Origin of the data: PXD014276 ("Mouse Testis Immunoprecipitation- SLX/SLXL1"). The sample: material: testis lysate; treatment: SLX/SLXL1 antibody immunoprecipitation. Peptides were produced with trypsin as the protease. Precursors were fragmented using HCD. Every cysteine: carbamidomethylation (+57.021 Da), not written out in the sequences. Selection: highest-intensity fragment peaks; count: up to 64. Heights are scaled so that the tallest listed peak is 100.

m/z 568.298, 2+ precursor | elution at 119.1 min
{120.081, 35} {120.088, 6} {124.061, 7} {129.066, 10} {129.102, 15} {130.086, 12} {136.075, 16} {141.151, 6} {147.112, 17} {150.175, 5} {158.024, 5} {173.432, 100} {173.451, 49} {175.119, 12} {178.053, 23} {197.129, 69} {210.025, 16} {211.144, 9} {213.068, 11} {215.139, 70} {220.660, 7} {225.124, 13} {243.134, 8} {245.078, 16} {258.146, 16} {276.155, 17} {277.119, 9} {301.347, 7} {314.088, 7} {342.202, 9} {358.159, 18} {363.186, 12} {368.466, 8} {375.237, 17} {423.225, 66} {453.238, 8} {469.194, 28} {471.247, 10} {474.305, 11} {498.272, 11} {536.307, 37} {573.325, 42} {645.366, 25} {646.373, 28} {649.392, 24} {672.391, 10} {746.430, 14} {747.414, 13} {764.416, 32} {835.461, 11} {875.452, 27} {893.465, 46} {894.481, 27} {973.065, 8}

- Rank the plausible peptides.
  1. EIEDLLFEK [high]

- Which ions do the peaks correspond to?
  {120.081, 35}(imm(F)) {120.088, 6}(?) {124.061, 7}(?) {129.066, 10}(?) {129.102, 15}(y1-H2O) {130.086, 12}(y1-NH3) {136.075, 16}(?) {141.151, 6}(?) {147.112, 17}(y1) {150.175, 5}(?) {158.024, 5}(?) {173.432, 100}(?) {173.451, 49}(?) {175.119, 12}(?) {178.053, 23}(?) {197.129, 69}(?) {210.025, 16}(?) {211.144, 9}(?) {213.068, 11}(?) {215.139, 70}(a2) {220.660, 7}(?) {225.124, 13}(b2-H2O) {243.134, 8}(b2) {245.078, 16}(?) {258.146, 16}(y2-H2O) {276.155, 17}(y2) {277.119, 9}(?) {301.347, 7}(?) {314.088, 7}(?) {342.202, 9}(int DLL) {358.159, 18}(int IED) {363.186, 12}(?) {368.466, 8}(?) {375.237, 17}(?) {423.225, 66}(y3) {453.238, 8}(?) {469.194, 28}(b4-H2O) {471.247, 10}(int IEDL) {474.305, 11}(?) {498.272, 11}(?) {536.307, 37}(y4) {573.325, 42}(?) {645.366, 25}(?) {646.373, 28}(?) {649.392, 24}(y5) {672.391, 10}(?) {746.430, 14}(?) {747.414, 13}(?) {764.416, 32}(y6) {835.461, 11}(?) {875.452, 27}(y7-H2O) {893.465, 46}(y7) {894.481, 27}(?) {973.065, 8}(?)

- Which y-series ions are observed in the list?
  y1, y2, y3, y4, y5, y6 and y7.